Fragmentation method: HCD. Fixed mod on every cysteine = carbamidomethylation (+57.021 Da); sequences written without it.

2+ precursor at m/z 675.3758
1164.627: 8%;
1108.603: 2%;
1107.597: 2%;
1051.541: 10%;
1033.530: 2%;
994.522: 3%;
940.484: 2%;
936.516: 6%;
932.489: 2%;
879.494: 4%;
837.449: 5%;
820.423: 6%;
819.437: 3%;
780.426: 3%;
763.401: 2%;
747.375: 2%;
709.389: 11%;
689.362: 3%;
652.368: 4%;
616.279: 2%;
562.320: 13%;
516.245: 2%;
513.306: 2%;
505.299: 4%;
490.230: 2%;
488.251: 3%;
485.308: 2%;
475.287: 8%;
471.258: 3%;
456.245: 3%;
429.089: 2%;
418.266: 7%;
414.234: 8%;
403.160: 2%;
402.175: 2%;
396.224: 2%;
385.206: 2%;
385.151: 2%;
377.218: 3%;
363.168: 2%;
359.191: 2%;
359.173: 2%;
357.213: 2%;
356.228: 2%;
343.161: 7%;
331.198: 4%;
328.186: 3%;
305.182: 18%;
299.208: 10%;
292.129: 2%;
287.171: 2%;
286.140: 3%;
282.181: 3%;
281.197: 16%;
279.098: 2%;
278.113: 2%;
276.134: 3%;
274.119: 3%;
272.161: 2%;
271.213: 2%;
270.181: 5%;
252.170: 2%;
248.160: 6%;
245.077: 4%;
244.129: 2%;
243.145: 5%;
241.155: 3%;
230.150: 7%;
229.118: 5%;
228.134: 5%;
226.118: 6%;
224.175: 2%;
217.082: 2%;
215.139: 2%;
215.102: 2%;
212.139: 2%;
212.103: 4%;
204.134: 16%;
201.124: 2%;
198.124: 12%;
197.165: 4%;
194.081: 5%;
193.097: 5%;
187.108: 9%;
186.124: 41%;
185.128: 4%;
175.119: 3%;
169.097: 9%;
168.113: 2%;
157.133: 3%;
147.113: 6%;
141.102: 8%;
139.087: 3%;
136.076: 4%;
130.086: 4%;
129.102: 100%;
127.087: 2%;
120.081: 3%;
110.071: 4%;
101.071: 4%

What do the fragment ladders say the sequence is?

Converting the precursor at m/z 675.3758 (2+) to neutral mass gives 1348.737 Da.

Reading from the C-terminal end, the y series starts at water plus a proton (19.018):
y2 204.134: +185.116 = a gap, perhaps G + K
y3 305.182: +101.048 = T
y4 418.266: +113.084 = L/I
y5 475.287: +57.021 = G
y6 562.320: +87.033 = S
y7 709.389: +147.069 = F
y8 837.449: +128.060 = Q
y9 936.516: +99.067 = V
y10 1051.541: +115.025 = D
y11 1164.627: +113.086 = L/I
Subtract the last y ion from the whole peptide (MH+): 185.12 = a gap, perhaps G + K

b ladder (N-terminus first), start = proton (1.007):
b2 186.124: +185.117 = a gap, perhaps G + K
b3 299.208: +113.084 = L/I
b4 414.234: +115.026 = D
b5 513.306: +99.072 = V
b? 932.489: +419.183 = an open gap

These singly charged ions give only part of the sequence: <gap 185.117>LDVQFSGLT<gap 185.116>. Read L as L or I.

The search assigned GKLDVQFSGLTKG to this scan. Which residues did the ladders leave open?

185.117: GK, 185.116 by calculation
185.116: KG, 185.116 by calculation
The whole peptide comes to 1348.735 Da, against 1348.737 measured.

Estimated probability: 99%
Peak annotations: 101.07 imm. Q, 120.08 imm. F, 168.11 b2-H2O, 169.10 b2-NH3, 186.12 b2, 187.11 y2-NH3, 204.13 y2, 271.21 a3, 272.16 GLT internal, 274.12 FSG-H2O internal, 281.20 b3-H2O, 282.18 b3-NH3, 287.17 y3-H2O, 292.13 FSG internal, 299.21 b3, 305.18 y3, 328.19 LDV internal, 343.16 DVQ internal, 357.21 KLD internal, 359.19 SGLT internal, 363.17 QFS internal, 396.22 b4-H2O, 414.23 b4, 418.27 y4, 456.25 LDVQ internal, 475.29 y5, 485.31 a5, 490.23 DVQF internal, 513.31 b5, 562.32 y6, 709.39 y7, 819.44 y8-H2O, 820.42 y8-NH3, 837.45 y8, 932.49 b9, 936.52 y9, 1033.53 y10-H2O, 1051.54 y10, 1164.63 y11